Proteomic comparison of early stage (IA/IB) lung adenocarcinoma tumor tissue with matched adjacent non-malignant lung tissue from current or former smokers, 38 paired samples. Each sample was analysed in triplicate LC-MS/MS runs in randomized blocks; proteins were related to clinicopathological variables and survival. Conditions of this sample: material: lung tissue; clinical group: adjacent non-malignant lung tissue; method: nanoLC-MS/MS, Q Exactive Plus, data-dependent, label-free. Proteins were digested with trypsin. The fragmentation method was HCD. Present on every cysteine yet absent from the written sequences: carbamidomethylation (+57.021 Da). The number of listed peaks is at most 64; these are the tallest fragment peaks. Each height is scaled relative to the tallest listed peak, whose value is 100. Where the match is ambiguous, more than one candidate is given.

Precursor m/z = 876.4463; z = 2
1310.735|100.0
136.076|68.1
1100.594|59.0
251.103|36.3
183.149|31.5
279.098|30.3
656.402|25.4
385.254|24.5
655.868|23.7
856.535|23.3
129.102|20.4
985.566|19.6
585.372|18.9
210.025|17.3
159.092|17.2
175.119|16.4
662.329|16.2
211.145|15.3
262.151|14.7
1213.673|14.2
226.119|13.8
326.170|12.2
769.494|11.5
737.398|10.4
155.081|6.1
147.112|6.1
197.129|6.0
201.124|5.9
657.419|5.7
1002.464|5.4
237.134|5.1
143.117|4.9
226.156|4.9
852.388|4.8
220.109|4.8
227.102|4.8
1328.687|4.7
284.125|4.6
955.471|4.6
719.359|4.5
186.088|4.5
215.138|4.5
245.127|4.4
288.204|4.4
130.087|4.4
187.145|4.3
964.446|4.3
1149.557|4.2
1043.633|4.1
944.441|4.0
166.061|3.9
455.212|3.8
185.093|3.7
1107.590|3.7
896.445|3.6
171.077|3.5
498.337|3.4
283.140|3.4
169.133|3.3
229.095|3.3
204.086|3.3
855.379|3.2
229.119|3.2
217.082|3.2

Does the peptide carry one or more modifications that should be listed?
Yes; deamidation on N6.

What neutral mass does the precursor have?
Neutral mass = 2 × (m/z − 1.00728) = 1750.878 Da.

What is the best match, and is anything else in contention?
DYYPIN[Deamidated]ESLASLPLR
Posterior probability: 0.99

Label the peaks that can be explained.
y12	1310.735
imm. Y	136.076
y10	1100.594
a2	251.103
int. PI-CO	183.149
b2	279.098
y6	656.402
y3	385.254
y12++	655.868
y8	856.535
y9	985.566
y5	585.372
y1	175.119
int. PI	211.145
y11	1213.673
int. PIN[Deamidated]	326.170
y7	769.494
y13++	737.398
int. SL	201.124
y2	288.204
int. PIN[Deamidated]E	455.212
y4	498.337
int. IN[Deamidated]	229.119
int. ES	217.082